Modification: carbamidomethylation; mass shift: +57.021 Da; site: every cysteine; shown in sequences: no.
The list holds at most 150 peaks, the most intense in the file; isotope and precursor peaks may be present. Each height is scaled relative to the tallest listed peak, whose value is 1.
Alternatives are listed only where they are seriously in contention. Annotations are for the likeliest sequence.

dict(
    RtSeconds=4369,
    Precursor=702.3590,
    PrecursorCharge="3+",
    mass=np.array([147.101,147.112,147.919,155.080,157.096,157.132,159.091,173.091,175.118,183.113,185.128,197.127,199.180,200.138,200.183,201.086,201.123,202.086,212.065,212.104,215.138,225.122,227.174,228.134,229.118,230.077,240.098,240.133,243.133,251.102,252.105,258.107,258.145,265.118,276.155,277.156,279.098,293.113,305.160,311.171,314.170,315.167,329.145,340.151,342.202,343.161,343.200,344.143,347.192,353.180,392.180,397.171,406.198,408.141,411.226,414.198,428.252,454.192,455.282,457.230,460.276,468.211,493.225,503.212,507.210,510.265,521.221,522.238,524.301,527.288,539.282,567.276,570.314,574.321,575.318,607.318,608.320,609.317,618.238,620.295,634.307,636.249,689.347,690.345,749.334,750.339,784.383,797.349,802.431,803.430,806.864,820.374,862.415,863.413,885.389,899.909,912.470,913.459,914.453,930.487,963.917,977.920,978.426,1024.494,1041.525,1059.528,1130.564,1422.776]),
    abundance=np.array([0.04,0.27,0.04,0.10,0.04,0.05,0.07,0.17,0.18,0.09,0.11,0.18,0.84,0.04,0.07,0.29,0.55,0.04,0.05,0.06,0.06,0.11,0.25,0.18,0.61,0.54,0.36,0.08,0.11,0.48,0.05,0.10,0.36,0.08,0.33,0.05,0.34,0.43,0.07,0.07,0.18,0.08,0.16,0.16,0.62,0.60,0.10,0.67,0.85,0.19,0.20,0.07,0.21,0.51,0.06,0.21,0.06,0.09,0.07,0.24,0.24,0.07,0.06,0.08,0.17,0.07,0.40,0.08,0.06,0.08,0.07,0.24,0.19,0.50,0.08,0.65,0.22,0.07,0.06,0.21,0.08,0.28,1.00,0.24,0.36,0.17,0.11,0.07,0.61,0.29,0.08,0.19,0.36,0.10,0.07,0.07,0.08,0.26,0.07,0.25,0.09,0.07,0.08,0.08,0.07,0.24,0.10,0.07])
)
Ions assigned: 147.112: y1, 199.180: a2, 200.183: a2 iso1, 227.174: b2, 258.145: y2-18, 276.155: y2, 277.156: y2 iso1, 314.170: int. ELA, 329.145: int. AEQ, 342.202: b3, 343.161: int. LDN, 344.143: int. DLD, 347.192: y3, 392.180: int. LDY, 406.198: int. YEL, 408.141: int. DYE, 414.198: int. DNIA, 455.282: b4, 457.230: y8-17^2, 460.276: y4, 507.210: int. DLDY, 521.221: int. LDYE, 570.314: b5, 574.321: y5, 689.347: y6, 690.345: y6 iso1, 802.431: y7, 803.430: y7 iso1, 862.415: b7, 863.413: b7 iso1, 912.470: y8-18, 913.459: y8-17, 930.487: y8, 1041.525: y9-18, 1059.528: y9, 1130.564: y10
Candidate: LLDLDYELAEQLDNIAEK, almost certain
Chemical formula: C93H149N21O34
Precursor mass error: -1.1 ppm
Share of listed intensity explained: 53%
Observed mass: 2104.055 Da

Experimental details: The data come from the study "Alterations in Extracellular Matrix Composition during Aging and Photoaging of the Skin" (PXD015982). The sample under study is from Homo sapiens. Recorded for this sample: material: skin, hip. The sample was digested using trypsin. The instrument was LTQ Orbitrap Velos.